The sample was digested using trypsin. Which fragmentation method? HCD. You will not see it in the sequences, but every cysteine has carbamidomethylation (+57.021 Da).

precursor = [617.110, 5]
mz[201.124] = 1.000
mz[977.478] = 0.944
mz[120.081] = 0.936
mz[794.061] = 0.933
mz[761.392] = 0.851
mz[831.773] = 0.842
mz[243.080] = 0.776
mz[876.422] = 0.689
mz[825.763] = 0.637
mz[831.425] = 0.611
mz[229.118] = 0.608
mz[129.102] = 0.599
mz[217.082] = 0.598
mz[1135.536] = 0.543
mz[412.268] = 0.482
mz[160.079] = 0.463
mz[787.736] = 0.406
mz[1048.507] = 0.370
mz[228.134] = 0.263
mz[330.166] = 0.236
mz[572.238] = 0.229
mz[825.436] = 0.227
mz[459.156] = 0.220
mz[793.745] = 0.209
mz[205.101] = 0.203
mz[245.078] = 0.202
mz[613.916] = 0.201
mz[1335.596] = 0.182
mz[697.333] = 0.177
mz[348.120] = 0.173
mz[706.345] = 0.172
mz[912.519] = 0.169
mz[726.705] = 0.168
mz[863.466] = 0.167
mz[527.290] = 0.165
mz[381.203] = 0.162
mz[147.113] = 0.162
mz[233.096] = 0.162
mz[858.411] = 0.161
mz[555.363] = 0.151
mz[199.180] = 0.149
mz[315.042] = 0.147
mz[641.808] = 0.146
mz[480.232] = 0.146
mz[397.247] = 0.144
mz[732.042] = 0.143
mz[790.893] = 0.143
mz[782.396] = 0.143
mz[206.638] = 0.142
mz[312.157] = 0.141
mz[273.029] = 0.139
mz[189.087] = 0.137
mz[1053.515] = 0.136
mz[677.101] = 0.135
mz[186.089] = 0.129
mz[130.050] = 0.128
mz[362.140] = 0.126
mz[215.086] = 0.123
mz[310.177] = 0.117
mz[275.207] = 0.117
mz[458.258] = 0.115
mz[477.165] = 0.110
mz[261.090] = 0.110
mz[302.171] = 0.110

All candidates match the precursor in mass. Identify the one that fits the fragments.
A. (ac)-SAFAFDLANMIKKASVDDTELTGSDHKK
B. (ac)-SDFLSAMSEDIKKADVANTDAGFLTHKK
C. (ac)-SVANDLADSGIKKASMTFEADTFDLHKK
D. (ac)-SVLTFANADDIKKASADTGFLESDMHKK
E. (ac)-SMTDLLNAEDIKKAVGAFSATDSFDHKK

(ac)-SMTDLLNAEDIKKAVGAFSATDSFDHKK, option E.

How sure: 0.99
Annotated peaks:
ion	m/z
imm. F	120.081
y1-H2O+	129.102
b1+	130.050
y1+	147.113
int NA	186.089
int TD-CO	189.087
int DL-CO	201.124
y3++	206.638
int TD	217.082
int LN	228.134
int DL	229.118
a2+	233.096
b2-H2O+	243.080
int ED	245.078
b2+	261.090
y2+	275.207
int TDL-H2O	312.157
int TDL	330.166
b3+	362.140
y6++	381.203
y3+	412.268
b4-H2O+	459.156
b4+	477.165
y8-H2O++	480.232
y4+	527.290
b5-H2O+	572.238
y11++	641.808
y13-NH3++	697.333
y20+++	732.042
y6+	761.392
y15++	790.893
y22+++	793.745
y23+++	831.425
y7-H2O+	858.411
y7+	876.422
y8+	977.478
y9+	1048.507
y10+	1135.536